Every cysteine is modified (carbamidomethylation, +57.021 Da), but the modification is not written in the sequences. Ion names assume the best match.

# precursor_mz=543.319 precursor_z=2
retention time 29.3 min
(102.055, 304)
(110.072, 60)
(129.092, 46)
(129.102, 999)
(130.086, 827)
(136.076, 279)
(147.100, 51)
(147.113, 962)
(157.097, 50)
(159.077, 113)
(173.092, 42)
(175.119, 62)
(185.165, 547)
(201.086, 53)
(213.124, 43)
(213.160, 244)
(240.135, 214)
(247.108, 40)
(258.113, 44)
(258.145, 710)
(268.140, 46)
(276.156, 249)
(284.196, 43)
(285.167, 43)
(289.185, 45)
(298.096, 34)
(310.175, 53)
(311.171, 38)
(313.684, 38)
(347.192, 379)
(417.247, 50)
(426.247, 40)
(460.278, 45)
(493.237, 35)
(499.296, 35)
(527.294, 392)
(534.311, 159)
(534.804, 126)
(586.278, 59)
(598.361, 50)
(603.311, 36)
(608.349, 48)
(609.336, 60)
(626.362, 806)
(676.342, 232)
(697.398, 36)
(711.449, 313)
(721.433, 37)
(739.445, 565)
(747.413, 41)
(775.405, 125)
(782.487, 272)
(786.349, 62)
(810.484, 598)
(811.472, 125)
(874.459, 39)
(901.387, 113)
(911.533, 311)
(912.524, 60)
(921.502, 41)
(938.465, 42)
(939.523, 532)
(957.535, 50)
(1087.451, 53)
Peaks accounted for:
147.113 → y1 +K
276.156 → y2 +E
347.192 → y3 +A
460.278 → y4 +I
285.167 → b2 +QR
527.294 → b4 +LE
626.362 → b5 +V
313.684 → b5(2+)
739.445 → b6 +I
810.484 → b7 +A
939.523 → b8 +E
129.102 → y1-H2O
130.086 → y1-NH3
258.145 → y2-H2O
268.140 → b2-NH3
608.349 → b5-H2O
609.336 → b5-NH3
721.433 → b6-H2O
499.296 → a4
711.449 → a6
782.487 → a7
911.533 → a8
534.311 → prec-H2O(2+)
534.804 → prec-NH3(2+)
173.092 → int(AE-CO)
185.165 → int(VI-CO)
201.086 → int(AE)
213.160 → int(VI)
284.196 → int(VIA)
102.055 → immonium E
Candidate: QRLEVIAEK
Confidence: 0.99
Not ruled out: none
Elemental formula: C47H84N14O15 | Matched intensity: 80% | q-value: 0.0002 | Protein: Paralemmin-3 (PALM3, A6NDB9) | Position in protein: 9-17 | Species: Homo sapiens | Order not fixed by the main ion series: Q1-R2, L3-E4

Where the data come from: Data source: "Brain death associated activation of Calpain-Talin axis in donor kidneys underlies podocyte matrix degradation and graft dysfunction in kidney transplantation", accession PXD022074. Sampled organism(s): Homo sapiens. Enzymatic digestion was performed using trypsin. The data come from Q Exactive HF.